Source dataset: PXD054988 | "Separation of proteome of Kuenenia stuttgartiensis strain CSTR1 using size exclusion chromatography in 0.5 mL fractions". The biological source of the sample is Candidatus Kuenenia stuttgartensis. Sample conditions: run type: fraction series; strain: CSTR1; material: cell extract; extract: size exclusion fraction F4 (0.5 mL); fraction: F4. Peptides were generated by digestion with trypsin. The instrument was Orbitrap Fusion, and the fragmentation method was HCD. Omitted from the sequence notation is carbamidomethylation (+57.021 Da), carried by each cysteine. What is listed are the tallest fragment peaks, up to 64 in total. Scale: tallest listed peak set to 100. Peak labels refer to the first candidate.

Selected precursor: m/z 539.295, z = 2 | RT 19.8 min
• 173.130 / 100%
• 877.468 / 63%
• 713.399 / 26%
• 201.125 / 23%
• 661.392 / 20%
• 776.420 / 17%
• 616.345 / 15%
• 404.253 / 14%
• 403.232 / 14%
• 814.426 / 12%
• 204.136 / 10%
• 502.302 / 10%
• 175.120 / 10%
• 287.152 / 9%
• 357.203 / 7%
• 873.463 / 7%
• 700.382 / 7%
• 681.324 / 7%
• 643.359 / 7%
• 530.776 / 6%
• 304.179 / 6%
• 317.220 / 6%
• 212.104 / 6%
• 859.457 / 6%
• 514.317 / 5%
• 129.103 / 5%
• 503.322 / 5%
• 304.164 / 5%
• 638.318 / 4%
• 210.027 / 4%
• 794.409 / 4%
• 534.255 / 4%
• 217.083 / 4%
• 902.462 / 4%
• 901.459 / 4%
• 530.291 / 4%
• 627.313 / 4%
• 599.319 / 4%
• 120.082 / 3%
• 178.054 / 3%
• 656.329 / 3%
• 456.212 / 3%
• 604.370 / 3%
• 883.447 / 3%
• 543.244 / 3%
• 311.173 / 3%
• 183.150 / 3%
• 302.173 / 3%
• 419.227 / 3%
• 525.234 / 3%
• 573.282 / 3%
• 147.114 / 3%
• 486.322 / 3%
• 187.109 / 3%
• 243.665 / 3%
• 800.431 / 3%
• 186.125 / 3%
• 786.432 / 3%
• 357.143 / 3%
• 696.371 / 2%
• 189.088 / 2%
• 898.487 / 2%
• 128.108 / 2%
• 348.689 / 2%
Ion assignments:
a2: 173.130
y9: 877.468
b2: 201.125
y7: 661.392
y8: 776.420
y4: 404.253
y2: 204.136
y3: 317.220
y9-H2O: 859.457
y1-H2O: 129.103
y5: 503.322
int TN[+0.9840]: 217.083
prec-H2O 2+: 530.291
b7-H2O: 656.329
b5-H2O: 456.212
y6: 604.370
b3: 302.173
y1: 147.114
y2-NH3: 187.109
y2-H2O: 186.125
int TN[+0.9840]-CO: 189.088
Plausible peptides: {"SITN[+0.9840]GTVSIGK": "99%"}
Modified residues: deamidation on N4
Explained intensity: 56%
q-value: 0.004
Precursor neutral mass: 1076.575 Da
Order taken from the database: S1-I2